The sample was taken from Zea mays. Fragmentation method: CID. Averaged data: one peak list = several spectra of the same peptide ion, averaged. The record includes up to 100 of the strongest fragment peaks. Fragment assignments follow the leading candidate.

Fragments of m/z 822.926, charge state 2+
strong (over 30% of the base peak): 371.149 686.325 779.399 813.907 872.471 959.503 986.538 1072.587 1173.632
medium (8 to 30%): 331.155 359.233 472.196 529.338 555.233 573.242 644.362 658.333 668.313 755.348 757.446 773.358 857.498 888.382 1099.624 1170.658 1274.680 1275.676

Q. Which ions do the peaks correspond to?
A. 359.233 (y3), 529.338 (y5), 644.362 (y6), 757.446 (y7), 872.471 (y8), 959.503 (y9), 1072.587 (y10), 1173.632 (y11), 1274.680 (y12), 779.399 (y15 2+), 371.149 (b4), 472.196 (b5), 573.242 (b6), 686.325 (b7), 773.358 (b8), 888.382 (b9), 555.233 (b6-H2O), 668.313 (b7-H2O), 755.348 (b8-H2O), 658.333 (a7), 813.907 (p-H2O 2+), 1275.676 (y12 isotope)

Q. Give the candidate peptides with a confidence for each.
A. SPGETTLSDIDAVLAR (prob. 0.99)

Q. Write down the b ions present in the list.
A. b4, b5, b6, b7, b8 and b9.